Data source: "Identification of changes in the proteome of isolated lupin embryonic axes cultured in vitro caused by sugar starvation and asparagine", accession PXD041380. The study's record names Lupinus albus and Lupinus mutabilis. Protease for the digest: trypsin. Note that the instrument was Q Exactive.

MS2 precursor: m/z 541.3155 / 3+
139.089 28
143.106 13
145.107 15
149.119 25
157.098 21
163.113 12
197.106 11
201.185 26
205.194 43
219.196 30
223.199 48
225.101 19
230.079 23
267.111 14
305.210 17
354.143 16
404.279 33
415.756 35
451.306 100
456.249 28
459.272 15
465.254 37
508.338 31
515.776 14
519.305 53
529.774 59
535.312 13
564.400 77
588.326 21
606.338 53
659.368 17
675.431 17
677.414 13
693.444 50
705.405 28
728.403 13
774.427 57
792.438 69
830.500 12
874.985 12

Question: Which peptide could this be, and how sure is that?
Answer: [iTRAQ8plex]-VDSVSHEIK[iTRAQ8plex] 0.99

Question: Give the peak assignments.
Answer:
whole tag	305.210
b1	404.279
y4++	415.756
b6-H2O++	456.249
y5++	459.272
b6++	465.254
b2	519.305
b7++	529.774
precursor-H2O+++	535.312
y2	564.400
b3-H2O	588.326
b3	606.338
y3-H2O	675.431
a4	677.414
y3	693.444
b4	705.405
b5-H2O	774.427
b5	792.438
y4	830.500

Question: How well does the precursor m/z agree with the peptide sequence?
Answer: The calculated m/z comes out at 541.3172, for an error of -3.1 ppm.

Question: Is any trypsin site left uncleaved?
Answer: None were missed.

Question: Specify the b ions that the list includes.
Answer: b1, b2, b3, b4, b5, b6 and b7.

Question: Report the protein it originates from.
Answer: Putative START-like domain, Bet v I type allergen (Lalb_Chr20g0121101, A0A6A4NRQ8, Lupinus albus), residues 96 to 104; it is shared, with other genes numbering 1.